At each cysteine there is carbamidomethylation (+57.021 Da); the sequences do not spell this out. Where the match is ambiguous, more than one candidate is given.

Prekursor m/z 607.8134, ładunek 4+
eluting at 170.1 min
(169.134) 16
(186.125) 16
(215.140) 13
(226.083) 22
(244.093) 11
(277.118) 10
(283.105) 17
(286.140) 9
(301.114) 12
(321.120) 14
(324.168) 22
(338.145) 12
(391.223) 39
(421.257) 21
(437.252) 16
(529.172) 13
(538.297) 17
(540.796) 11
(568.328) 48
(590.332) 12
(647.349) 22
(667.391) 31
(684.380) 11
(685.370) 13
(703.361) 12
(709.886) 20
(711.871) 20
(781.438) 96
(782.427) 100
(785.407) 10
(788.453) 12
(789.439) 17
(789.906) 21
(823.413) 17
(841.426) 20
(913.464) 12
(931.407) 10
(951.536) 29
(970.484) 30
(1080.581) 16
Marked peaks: 684.380 = y5; 781.438 = y6; 391.223 = y6²⁺; 951.536 = y8; 1080.581 = y9; 540.796 = y9²⁺; 590.332 = y10²⁺; 647.349 = y11²⁺; 711.871 = y12²⁺; 785.407 = y13²⁺; 324.168 = b3; 437.252 = b4; 538.297 = b5; 685.370 = b6; 703.361 = y12-NH3²⁺; 841.426 = b8-H2O; 215.140 = IT internal; 226.083 = EN-H2O internal; 244.093 = EN internal; 277.118 = FE internal; 286.140 = VEG internal
Peptide call: SVHITFSSFENVEGLPAFRYK
Match confidence: 99%
Alternative assignments: nothing close
Elemental formula: C113H166N28O32
Calculated monoisotopic mass: 2427.2223 Da
Precursor error: +0.9 ppm
Bond coverage: 12 of 20
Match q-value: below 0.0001
Protein: Lysosome membrane protein 2 (Scarb2, O35114)
Position in protein: 276-296
Taxon: Mus musculus

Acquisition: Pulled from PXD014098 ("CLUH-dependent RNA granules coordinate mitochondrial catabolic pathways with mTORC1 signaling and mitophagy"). The material is from Mus musculus. Experimental condition: material: primary hepatocytes; genotype: liver-specific Cluh knockout. The enzyme used for digestion was trypsin. Spectra were recorded on Q Exactive using HCD fragmentation.